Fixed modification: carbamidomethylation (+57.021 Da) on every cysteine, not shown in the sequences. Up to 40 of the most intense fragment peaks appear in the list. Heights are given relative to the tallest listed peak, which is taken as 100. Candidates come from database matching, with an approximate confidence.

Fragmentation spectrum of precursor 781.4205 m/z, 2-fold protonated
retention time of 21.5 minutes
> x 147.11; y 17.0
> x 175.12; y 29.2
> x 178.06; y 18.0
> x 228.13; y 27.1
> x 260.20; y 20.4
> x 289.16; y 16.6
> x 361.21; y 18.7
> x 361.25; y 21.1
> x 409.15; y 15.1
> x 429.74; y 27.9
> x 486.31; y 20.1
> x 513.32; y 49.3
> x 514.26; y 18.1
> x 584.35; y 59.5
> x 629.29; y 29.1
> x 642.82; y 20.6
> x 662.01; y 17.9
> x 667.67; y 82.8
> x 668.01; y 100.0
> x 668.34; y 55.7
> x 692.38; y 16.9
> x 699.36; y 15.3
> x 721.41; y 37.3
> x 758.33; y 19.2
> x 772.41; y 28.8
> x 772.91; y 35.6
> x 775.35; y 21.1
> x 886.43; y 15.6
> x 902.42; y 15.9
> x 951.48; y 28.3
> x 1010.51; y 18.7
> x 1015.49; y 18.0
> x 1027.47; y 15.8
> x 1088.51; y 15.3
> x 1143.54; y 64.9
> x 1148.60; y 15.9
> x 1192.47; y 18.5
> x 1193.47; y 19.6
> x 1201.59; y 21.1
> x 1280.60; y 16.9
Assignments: y1 +K = 147.11, y2 +L = 260.20, y3 +T = 361.25, b4 = 514.26, b5 +D = 629.29, b6 +E = 758.33, b7 +K = 886.43, b9 +MA = 1088.51, b10 +L = 1201.59, b11-H2O++ = 642.82, b12-H2O++ = 699.36, precursor-H2O++ = 772.41, precursor-NH3++ = 772.91
Rank 1: REIDDEKMALTLK 0.99
Bond coverage: 8 of 12 | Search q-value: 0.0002 | Residues whose order the peaks leave open: R1-D4, M8-A9

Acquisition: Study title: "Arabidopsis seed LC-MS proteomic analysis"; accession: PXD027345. Source organism: Arabidopsis thaliana. The study follows total protein levels in Arabidopsis seeds at five physiological stages of germination: dry seed and 6, 26, 48 and 72 hours after imbibition, each in three biological replicates. The proteome was compared with total and polysome-associated mRNA from the same extracts to test whether changes in polysome association precede changes in protein abundance. Freeze-dried seeds extracted in Tris/sucrose/KCl/MgCl2 buffer with cycloheximide and chloramphenicol; chloroform/methanol precipitation; tryptic digest; Oasis HLB SPE cleanup; nanoAcquity 2-D UPLC coupled to Q Exactive HF. Digestion of the proteins employed trypsin. The mass spectrometer used was Q Exactive HF, with HCD as the fragmentation method.